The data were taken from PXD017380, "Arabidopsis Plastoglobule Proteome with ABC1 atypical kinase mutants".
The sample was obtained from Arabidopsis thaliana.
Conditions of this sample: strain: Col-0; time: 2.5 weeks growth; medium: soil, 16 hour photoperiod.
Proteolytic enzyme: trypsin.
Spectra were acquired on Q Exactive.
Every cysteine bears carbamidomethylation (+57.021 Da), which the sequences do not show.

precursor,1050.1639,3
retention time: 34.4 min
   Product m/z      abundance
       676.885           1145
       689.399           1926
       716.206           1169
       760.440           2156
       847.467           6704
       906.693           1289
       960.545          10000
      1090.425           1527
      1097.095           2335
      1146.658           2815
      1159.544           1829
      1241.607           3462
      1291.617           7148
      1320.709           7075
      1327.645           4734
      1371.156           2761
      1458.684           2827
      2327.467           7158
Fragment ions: 689.399 is y6, 760.440 is y7 +A, 847.467 is y8 +S, 960.545 is y9 +L, 1146.658 is y11 +SV, 1320.709 is y13 +SS, 1291.617 is y25++
Potential peptides: {"SFSSSATADTDRNSDQSASSSVLSASNSLLR": 0.60}